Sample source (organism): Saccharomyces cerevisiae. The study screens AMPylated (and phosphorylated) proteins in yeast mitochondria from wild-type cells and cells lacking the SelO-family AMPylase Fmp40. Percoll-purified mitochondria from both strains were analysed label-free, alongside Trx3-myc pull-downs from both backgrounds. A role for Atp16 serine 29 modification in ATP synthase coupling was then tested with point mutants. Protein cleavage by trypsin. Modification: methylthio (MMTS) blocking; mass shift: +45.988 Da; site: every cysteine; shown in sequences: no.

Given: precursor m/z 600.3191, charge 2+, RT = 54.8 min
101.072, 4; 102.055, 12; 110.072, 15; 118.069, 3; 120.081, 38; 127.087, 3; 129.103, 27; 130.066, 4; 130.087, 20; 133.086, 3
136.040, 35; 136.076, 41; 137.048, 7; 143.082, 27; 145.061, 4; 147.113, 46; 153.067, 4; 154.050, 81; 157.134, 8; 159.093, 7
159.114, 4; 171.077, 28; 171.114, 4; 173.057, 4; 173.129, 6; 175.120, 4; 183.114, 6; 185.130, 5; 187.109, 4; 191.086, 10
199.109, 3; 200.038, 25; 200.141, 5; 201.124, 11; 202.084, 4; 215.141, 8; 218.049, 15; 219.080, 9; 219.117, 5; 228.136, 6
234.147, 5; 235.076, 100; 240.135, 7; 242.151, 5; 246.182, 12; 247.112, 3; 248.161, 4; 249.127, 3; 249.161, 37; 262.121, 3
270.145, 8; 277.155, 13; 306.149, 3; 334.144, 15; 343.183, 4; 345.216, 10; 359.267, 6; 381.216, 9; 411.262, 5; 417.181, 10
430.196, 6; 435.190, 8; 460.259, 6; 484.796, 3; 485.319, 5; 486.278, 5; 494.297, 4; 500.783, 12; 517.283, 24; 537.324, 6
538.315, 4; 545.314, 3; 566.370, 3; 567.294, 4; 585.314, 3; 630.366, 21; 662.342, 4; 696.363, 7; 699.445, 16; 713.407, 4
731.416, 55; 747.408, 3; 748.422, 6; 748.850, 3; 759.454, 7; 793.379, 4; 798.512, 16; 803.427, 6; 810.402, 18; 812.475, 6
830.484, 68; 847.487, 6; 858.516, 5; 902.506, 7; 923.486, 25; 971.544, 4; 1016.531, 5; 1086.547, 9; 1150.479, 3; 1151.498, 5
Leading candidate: IYLNSDIFSK
P(correct): 0.99
Mods: none
Chemical formula: C56H86N12O17
Theoretical neutral mass: 1198.6234 Da
Precursor mass error: +0.2 ppm
Matched intensity: 26%
Cleavages seen: 8 of 9
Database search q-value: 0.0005
Specificity: one end was not made by the enzyme
Residues whose order the peaks leave open: S5-D6
Peak assignments: 147.11 y1, 136.08 Y immonium, 120.08 F immonium, 249.16 a2, 129.10 y1-H2O, 923.49 y8, 130.09 y1-NH3, 810.40 y7, 277.16 b2, 1086.55 y9, 381.22 y3, 696.36 y6, 430.20 int(LNSD), 486.28 b4-H2O, 234.15 y2, 494.30 y4, 793.38 y7-NH3